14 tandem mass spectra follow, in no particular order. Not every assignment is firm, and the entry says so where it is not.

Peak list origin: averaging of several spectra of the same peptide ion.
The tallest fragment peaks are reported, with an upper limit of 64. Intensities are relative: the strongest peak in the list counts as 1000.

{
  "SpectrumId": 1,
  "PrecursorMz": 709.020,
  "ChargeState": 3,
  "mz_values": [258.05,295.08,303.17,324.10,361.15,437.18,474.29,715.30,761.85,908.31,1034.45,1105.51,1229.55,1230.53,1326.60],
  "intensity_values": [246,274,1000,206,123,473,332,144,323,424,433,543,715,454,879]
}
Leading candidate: IHADAPPPPPSHDSTPFVSR
How sure: 0.90
Assignments: [(361.15, "y3"), (908.31, "y8"), (1229.55, "y11"), (1326.60, "y12"), (437.18, "b4"), (474.29, "b14+++"), (303.17, "b6++ or y5++"), (1230.53, "y11 iso1")]

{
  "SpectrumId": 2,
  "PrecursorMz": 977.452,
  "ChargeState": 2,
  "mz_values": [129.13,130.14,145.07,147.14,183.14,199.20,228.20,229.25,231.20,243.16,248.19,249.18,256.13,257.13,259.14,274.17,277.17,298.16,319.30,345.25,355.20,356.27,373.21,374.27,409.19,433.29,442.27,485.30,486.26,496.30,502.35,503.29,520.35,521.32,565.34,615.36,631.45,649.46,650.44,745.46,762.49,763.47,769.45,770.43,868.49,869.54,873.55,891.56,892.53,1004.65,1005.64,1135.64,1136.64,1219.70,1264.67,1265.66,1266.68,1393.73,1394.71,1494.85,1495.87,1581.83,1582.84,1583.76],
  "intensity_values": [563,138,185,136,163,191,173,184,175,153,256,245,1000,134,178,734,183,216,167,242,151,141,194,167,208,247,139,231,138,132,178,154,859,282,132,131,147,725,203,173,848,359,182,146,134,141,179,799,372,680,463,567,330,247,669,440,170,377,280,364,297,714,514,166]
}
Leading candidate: GSEVSTEEMLELESNATK
How sure: 0.99
Assignments: [(147.14, "y1"), (248.19, "y2"), (319.30, "y3"), (433.29, "y4"), (520.35, "y5"), (649.46, "y6"), (762.49, "y7"), (891.56, "y8"), (1004.65, "y9"), (1135.64, "y10"), (1264.67, "y11"), (1393.73, "y12"), (1494.85, "y13"), (1581.83, "y14"), (145.07, "b2"), (274.17, "b3"), (373.21, "b4"), (129.13, "y1-H2O"), (231.20, "y2-NH3"), (502.35, "y5-H2O"), (631.45, "y6-H2O"), (745.46, "y7-NH3"), (873.55, "y8-H2O"), (256.13, "b3-H2O"), (355.20, "b4-H2O"), (442.27, "b5-H2O"), (345.25, "a4"), (521.32, "y5 iso1"), (650.44, "y6 iso1"), (763.47, "y7 iso1"), (892.53, "y8 iso1"), (1005.64, "y9 iso1"), (1136.64, "y10 iso1"), (1265.66, "y11 iso1"), (1394.71, "y12 iso1"), (1495.87, "y13 iso1"), (1582.84, "y14 iso1")]

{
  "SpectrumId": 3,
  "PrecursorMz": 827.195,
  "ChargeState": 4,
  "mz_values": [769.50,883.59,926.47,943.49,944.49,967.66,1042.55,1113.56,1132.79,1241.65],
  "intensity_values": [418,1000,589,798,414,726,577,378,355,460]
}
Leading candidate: KLTDKDPNVTVNPDEVVSLGAAVQGGVLAGDVK
How sure: 0.60
Assignments: [(943.49, "y10"), (1042.55, "y11"), (1113.56, "y12"), (1241.65, "y14"), (769.50, "b14++"), (883.59, "b16++"), (1132.79, "b22++"), (967.66, "b18-H2O++"), (944.49, "y10 iso1")]

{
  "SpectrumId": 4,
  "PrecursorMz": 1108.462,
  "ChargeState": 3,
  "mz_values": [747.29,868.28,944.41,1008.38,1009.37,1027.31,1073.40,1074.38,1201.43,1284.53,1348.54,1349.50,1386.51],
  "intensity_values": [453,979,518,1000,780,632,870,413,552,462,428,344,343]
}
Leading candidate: GAGM[+15.9949]GTGDYSNPFDLFESLFEGFGGM[+15.9949]GGM[+15.9949]GGGR
How sure: 0.60
Assignments: [(868.28, "y10"), (1201.43, "y13"), (1348.54, "y14"), (1027.31, "b11"), (1386.51, "b14"), (1349.50, "y14 iso1")]

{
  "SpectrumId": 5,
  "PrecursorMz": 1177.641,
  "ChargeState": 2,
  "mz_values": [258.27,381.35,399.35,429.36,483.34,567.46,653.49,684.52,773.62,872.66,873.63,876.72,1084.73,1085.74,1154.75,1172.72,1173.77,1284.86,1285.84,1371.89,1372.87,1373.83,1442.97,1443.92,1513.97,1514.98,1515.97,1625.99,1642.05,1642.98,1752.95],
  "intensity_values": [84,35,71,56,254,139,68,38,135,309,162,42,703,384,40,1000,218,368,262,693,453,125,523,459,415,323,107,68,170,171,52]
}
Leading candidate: IEQLTQQAASISPDVIQMLLR
How sure: 0.90
Assignments: [(773.62, "y6"), (872.66, "y7"), (1084.73, "y9"), (1284.86, "y11"), (1371.89, "y12"), (1442.97, "y13"), (1513.97, "y14"), (1642.05, "y15"), (1154.75, "y10-NH3"), (1752.95, "y16-NH3"), (876.72, "y16-H2O++"), (567.46, "b5-H2O"), (873.63, "y7 iso1"), (1085.74, "y9 iso1"), (1285.84, "y11 iso1"), (1372.87, "y12 iso1"), (1443.92, "y13 iso1"), (1514.98, "y14 iso1"), (1642.98, "y15 iso1")]

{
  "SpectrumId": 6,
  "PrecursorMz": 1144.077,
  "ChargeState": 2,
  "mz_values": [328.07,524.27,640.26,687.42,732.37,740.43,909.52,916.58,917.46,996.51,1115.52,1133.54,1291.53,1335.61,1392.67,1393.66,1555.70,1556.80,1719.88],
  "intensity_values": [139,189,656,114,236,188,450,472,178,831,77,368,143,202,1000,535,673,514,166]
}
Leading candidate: LAGDVLYYGDSHSAVVQLHSR
How sure: 0.90
Assignments: [(640.26, "y5"), (909.52, "y8"), (996.51, "y9"), (1133.54, "y10"), (1335.61, "y12"), (1392.67, "y13"), (1555.70, "y14"), (916.58, "y16++"), (732.37, "b7"), (1291.53, "b12"), (1115.52, "y10-H2O"), (1393.66, "y13 iso1"), (1556.80, "y14 iso1")]

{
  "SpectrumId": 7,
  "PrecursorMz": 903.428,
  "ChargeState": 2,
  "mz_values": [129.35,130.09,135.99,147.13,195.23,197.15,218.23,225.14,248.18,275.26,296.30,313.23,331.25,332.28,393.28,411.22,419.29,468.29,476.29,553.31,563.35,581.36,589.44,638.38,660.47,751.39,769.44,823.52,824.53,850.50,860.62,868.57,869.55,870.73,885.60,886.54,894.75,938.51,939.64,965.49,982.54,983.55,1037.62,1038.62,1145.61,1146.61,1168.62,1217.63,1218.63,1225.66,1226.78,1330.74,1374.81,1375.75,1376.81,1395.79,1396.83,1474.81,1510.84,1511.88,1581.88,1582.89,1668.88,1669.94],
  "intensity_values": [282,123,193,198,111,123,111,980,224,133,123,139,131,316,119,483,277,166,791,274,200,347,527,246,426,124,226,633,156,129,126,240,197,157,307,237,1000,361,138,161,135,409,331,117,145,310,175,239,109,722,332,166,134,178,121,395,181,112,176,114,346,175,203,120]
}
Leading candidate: HSADGLGMVDYALGSGGAK
How sure: 0.99
Assignments: [(147.13, "y1"), (218.23, "y2"), (275.26, "y3"), (332.28, "y4"), (419.29, "y5"), (476.29, "y6"), (589.44, "y7"), (660.47, "y8"), (823.52, "y9"), (938.51, "y10"), (1037.62, "y11"), (1168.62, "y12"), (1225.66, "y13"), (1395.79, "y15"), (1510.84, "y16"), (1581.88, "y17"), (1668.88, "y18"), (225.14, "b2"), (296.30, "b3"), (411.22, "b4"), (468.29, "b5"), (581.36, "b6"), (638.38, "b7"), (769.44, "b8"), (868.57, "b9"), (983.55, "b10"), (1146.61, "b11"), (1217.63, "b12"), (1330.74, "b13"), (1474.81, "b15"), (130.09, "y1-NH3"), (393.28, "b4-H2O"), (563.35, "b6-H2O"), (751.39, "b8-H2O"), (850.50, "b9-H2O"), (965.49, "b10-H2O"), (197.15, "a2"), (553.31, "a6"), (894.75, "parent-H2O++"), (824.53, "y9 iso1"), (939.64, "y10 iso1"), (1038.62, "y11 iso1"), (1218.63, "b12 iso1"), (1226.78, "y13 iso1"), (1396.83, "y15 iso1"), (1511.88, "y16 iso1"), (1582.89, "y17 iso1"), (1669.94, "y18 iso1")]

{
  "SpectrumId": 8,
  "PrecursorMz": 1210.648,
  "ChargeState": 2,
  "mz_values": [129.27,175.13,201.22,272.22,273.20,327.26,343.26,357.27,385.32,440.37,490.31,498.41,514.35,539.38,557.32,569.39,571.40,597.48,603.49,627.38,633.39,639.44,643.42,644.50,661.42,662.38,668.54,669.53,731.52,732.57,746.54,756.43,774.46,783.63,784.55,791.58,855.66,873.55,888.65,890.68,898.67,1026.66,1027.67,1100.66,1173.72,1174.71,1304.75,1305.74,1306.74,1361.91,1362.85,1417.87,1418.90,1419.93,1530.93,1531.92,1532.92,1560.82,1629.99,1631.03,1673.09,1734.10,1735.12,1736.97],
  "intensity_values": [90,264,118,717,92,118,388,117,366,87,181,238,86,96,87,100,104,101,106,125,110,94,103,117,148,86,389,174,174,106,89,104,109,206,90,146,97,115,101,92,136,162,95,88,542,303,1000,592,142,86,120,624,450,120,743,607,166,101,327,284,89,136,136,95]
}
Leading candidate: FSSLENLVLIMFQDDAVLIPR
How sure: 0.99
Assignments: [(175.13, "y1"), (272.22, "y2"), (385.32, "y3"), (498.41, "y4"), (597.48, "y5"), (668.54, "y6"), (783.63, "y7"), (898.67, "y8"), (1026.66, "y9"), (1173.72, "y10"), (1304.75, "y11"), (1417.87, "y12"), (1530.93, "y13"), (1629.99, "y14"), (791.58, "b7"), (890.68, "b8"), (661.42, "b6-NH3"), (774.46, "b7-NH3"), (873.55, "b8-NH3"), (669.53, "y6 iso1"), (784.55, "y7 iso1"), (1027.67, "y9 iso1"), (1174.71, "y10 iso1"), (1305.74, "y11 iso1"), (1418.90, "y12 iso1"), (1531.92, "y13 iso1"), (1631.03, "y14 iso1")]

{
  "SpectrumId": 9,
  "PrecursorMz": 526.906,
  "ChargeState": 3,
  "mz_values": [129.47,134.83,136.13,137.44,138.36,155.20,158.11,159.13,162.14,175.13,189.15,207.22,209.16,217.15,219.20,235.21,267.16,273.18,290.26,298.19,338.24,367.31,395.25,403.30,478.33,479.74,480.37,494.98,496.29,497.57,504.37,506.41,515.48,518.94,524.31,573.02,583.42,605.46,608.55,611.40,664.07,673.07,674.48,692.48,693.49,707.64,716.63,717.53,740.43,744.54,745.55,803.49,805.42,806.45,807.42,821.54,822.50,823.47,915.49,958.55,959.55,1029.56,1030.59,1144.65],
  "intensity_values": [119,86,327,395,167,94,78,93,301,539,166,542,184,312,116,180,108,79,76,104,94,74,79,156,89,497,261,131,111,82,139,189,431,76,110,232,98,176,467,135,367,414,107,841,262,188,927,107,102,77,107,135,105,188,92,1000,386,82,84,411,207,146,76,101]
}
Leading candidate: FSEADAHESTTLDR
How sure: 0.99
Assignments: [(175.13, "y1"), (290.26, "y2"), (403.30, "y3"), (504.37, "y4"), (605.46, "y5"), (692.48, "y6"), (821.54, "y7"), (958.55, "y8"), (479.74, "y8++"), (1029.56, "y9"), (515.48, "y9++"), (1144.65, "y10"), (573.02, "y10++"), (608.55, "y11++"), (673.07, "y12++"), (716.63, "y13++"), (235.21, "b2"), (158.11, "y1-NH3"), (273.18, "y2-NH3"), (674.48, "y6-H2O"), (803.49, "y7-H2O"), (506.41, "y9-H2O++"), (217.15, "b2-H2O"), (740.43, "b7-H2O"), (207.22, "a2"), (693.49, "y6 iso1"), (822.50, "y7 iso1"), (959.55, "y8 iso1"), (1030.59, "y9 iso1")]

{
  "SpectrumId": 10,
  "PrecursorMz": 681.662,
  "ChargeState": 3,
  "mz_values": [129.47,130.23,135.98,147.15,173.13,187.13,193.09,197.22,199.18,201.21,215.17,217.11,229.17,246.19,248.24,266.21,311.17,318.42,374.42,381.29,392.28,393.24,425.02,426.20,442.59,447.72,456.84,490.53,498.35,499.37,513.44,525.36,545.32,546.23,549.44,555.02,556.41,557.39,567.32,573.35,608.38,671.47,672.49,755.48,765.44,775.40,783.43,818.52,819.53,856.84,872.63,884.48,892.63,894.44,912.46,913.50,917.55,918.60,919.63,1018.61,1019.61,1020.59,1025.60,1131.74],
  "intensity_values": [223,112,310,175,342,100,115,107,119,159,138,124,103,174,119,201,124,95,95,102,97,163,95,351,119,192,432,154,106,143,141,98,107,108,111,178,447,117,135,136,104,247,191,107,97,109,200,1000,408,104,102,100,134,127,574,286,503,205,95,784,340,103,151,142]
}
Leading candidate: HKN[+0.9840]GESEEITVFDYFVK
How sure: 0.99
Assignments: [(147.15, "y1"), (246.19, "y2"), (393.24, "y3"), (197.22, "y3++"), (556.41, "y4"), (671.47, "y5"), (818.52, "y6"), (917.55, "y7"), (1018.61, "y8"), (1131.74, "y9"), (266.21, "b2"), (381.29, "b3"), (567.32, "b5"), (783.43, "b7"), (392.28, "b7++"), (912.46, "b8"), (456.84, "b8++"), (1025.60, "b9"), (513.44, "b9++"), (248.24, "b2-H2O"), (765.44, "b7-H2O"), (894.44, "b8-H2O"), (447.72, "b8-H2O++"), (555.02, "b10-H2O++"), (135.98, "Y immonium"), (557.39, "y4 iso1"), (819.53, "y6 iso1"), (913.50, "b8 iso1"), (918.60, "y7 iso1"), (1019.61, "y8 iso1")]

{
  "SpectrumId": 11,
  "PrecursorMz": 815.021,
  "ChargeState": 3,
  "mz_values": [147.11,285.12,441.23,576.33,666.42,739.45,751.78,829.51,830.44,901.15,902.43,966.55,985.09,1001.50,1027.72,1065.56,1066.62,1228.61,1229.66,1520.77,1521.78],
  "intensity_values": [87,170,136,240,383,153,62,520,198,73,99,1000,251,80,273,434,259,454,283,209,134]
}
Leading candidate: GSASSSPADYEYYVHYTEFNR
How sure: 0.90
Assignments: [(666.42, "y5"), (829.51, "y6"), (966.55, "y7"), (1065.56, "y8"), (1228.61, "y9"), (1520.77, "y11"), (1027.72, "y16++"), (739.45, "b14++"), (751.78, "y11-H2O++"), (285.12, "b4-H2O"), (830.44, "y6 iso1"), (1066.62, "y8 iso1"), (1229.66, "y9 iso1"), (1521.78, "y11 iso1")]

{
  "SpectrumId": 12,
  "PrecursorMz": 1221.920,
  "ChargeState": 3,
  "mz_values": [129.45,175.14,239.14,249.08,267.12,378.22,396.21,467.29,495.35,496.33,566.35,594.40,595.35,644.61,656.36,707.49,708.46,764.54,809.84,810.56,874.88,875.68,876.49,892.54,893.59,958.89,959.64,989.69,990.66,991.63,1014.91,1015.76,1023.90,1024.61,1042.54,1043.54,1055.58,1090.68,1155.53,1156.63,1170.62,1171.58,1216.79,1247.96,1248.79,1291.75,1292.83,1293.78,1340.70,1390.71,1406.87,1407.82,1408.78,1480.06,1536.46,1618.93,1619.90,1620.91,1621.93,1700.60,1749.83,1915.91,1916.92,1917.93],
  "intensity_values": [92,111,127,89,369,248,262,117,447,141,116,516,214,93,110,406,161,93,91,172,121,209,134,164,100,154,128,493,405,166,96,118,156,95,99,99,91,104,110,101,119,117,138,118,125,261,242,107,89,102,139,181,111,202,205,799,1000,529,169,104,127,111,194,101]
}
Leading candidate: HEEVVIGQYDGYKDDPTVPDDSNTPTFASVVLR
How sure: 0.99
Assignments: [(175.14, "y1"), (644.61, "y6"), (989.69, "y9"), (1090.68, "y10"), (1291.75, "y12"), (1406.87, "y13"), (1618.93, "y15"), (1247.96, "y23++"), (1024.61, "y28+++"), (267.12, "b2"), (396.21, "b3"), (495.35, "b4"), (594.40, "b5"), (707.49, "b6"), (764.54, "b7"), (1055.58, "b9"), (1170.62, "b10"), (1390.71, "b12"), (874.88, "b15++"), (1023.90, "b18++"), (378.22, "b3-H2O"), (467.29, "a4"), (566.35, "a5"), (892.54, "b8 or y8"), (958.89, "y18++ or b26+++"), (496.33, "b4 iso1"), (595.35, "b5 iso1"), (708.46, "b6 iso1"), (1292.83, "y12 iso1"), (1619.90, "y15 iso1")]

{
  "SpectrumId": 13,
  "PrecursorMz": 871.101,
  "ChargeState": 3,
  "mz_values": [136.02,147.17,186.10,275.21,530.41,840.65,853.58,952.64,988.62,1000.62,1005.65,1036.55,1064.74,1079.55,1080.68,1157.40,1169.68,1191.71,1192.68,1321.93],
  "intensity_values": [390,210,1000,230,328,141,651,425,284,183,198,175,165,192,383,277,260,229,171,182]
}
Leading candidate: GQLGWFDENDQLQQVSVHALAAGK
How sure: 0.90
Assignments: [(147.17, "y1"), (275.21, "y3"), (530.41, "y6"), (853.58, "y9"), (952.64, "y10"), (1080.68, "y11"), (1321.93, "y13"), (1157.40, "y21++"), (186.10, "b2"), (1191.71, "y12-NH3"), (1192.68, "y12-NH3 iso1")]

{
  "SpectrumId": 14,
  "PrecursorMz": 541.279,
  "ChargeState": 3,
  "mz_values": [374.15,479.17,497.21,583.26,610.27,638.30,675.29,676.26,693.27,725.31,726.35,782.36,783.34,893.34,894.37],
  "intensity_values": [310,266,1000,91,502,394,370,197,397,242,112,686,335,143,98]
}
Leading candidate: HPVYITEGSYTNIK
How sure: 0.90
Assignments: [(374.15, "y3"), (638.30, "y5"), (725.31, "y6"), (782.36, "y7"), (497.21, "b4"), (610.27, "b5"), (893.34, "y8-H2O"), (479.17, "b4-H2O"), (693.27, "b6-H2O"), (726.35, "y6 iso1"), (783.34, "y7 iso1"), (894.37, "y8-H2O iso1")]

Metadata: Species of origin: Zea mays. Dissociation method: HCD. The fragment scans are low resolution (about ±0.5 m/z).